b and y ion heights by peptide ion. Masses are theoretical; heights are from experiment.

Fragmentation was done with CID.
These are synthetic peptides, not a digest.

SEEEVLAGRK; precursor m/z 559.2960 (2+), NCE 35
217.082 (Intensität 23) <b2>
303.214 (Intensität 10) <y2>
322.216 (Intensität 2) <y6++>
346.124 (Intensität 13) <b3>
360.235 (Intensität 38) <y3>
386.737 (Intensität 8) <y7++>
431.272 (Intensität 70) <y4>
451.259 (Intensität 64) <y8++>
475.167 (Intensität 29) <b4>
486.243 (Intensität 2) <b9++>
515.780 (Intensität 8) <y9++>
544.357 (Intensität 100) <y5>
574.235 (Intensität 13) <b5>
643.425 (Intensität 46) <y6>
687.320 (Intensität 9) <b6>
758.357 (Intensität 6) <b7>
772.468 (Intensität 29) <y7>
901.510 (Intensität 24) <y8>
971.479 (Intensität 13) <b9>

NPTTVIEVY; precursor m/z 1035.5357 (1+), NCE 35
414.198 (Intensität 1) <b4>
513.267 (Intensität 7) <b5>
626.351 (Intensität 16) <b6>
723.392 (Intensität 4) <y6>
755.393 (Intensität 40) <b7>
854.462 (Intensität 100) <b8>
921.493 (Intensität 2) <y8>

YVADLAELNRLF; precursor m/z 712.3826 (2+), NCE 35
263.139 (Intensität 4) <b2>
279.170 (Intensität 5) <y2>
334.176 (Intensität 2) <b3>
431.743 (Intensität 1) <y7++>
435.271 (Intensität 7) <y3>
449.203 (Intensität 4) <b4>
488.285 (Intensität 1) <y8++>
545.798 (Intensität 3) <y9++>
549.314 (Intensität 16) <y4>
562.287 (Intensität 11) <b5>
573.301 (Intensität 100) <b10++>
581.317 (Intensität 4) <y10++>
629.843 (Intensität 72) <b11++>
633.324 (Intensität 12) <b6>
662.398 (Intensität 33) <y5>
762.367 (Intensität 13) <b7>
791.441 (Intensität 21) <y6>
862.478 (Intensität 23) <y7>
875.451 (Intensität 13) <b8>
975.562 (Intensität 6) <y8>
989.494 (Intensität 5) <b9>
1090.589 (Intensität 6) <y9>
1145.595 (Intensität 23) <b10>
1161.626 (Intensität 13) <y10>
1258.679 (Intensität 4) <b11>

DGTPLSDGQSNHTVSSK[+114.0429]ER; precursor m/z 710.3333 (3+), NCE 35
274.103 (Intensität 7) <b3>
629.810 (Intensität 7) <y10++>
720.363 (Intensität 7) <y5>
722.350 (Intensität 10) <y12++>
779.864 (Intensität 10) <y13++>
823.380 (Intensität 23) <y14++>
879.922 (Intensität 7) <y15++>
920.480 (Intensität 3) <y7>
928.448 (Intensität 100) <y16++>

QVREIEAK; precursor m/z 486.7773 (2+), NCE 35
147.113 (Intensität 57) <y1>
228.134 (Intensität 29) <b2>
347.193 (Intensität 29) <y3>
373.214 (Intensität 100) <y6++>
378.206 (Intensität 14) <b6++>
413.725 (Intensität 29) <b7++>
422.748 (Intensität 71) <y7++>
460.277 (Intensität 29) <y4>
626.362 (Intensität 43) <b5>
745.420 (Intensität 86) <y6>
826.442 (Intensität 86) <b7>
844.489 (Intensität 29) <y7>

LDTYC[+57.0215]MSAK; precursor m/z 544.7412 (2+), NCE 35
218.150 (Intensität 4) <y2>
229.118 (Intensität 30) <b2>
305.182 (Intensität 11) <y3>
330.166 (Intensität 11) <b3>
380.162 (Intensität 4) <y6++>
430.686 (Intensität 26) <y7++>
436.222 (Intensität 15) <y4>
488.199 (Intensität 9) <y8++>
493.229 (Intensität 9) <b4>
596.253 (Intensität 37) <y5>
653.260 (Intensität 4) <b5>
759.316 (Intensität 33) <y6>
784.300 (Intensität 7) <b6>
860.364 (Intensität 100) <y7>
871.332 (Intensität 4) <b7>
942.370 (Intensität 9) <b8>
975.391 (Intensität 11) <y8>

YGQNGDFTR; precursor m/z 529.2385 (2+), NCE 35
175.119 (Intensität 6) <y1>
221.092 (Intensität 11) <b2>
276.167 (Intensität 18) <y2>
349.151 (Intensität 20) <b3>
355.167 (Intensität 9) <y6++>
419.196 (Intensität 40) <y7++>
423.235 (Intensität 41) <y3>
447.707 (Intensität 8) <y8++>
463.194 (Intensität 18) <b4>
520.215 (Intensität 40) <b5>
538.262 (Intensität 19) <y4>
595.283 (Intensität 67) <y5>
635.242 (Intensität 10) <b6>
709.326 (Intensität 100) <y6>
782.310 (Intensität 4) <b7>
837.385 (Intensität 12) <y7>
883.358 (Intensität 2) <b8>
894.406 (Intensität 27) <y8>

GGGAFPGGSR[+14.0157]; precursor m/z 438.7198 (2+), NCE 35
172.072 (Intensität 2) <b3>
243.109 (Intensität 11) <b4>
276.167 (Intensität 1) <y2>
317.669 (Intensität 6) <y6++>
333.188 (Intensität 1) <y3>
381.698 (Intensität 3) <y8++>
390.210 (Intensität 71) <y4>
487.262 (Intensität 100) <y5>
544.251 (Intensität 1) <b7>
634.331 (Intensität 25) <y6>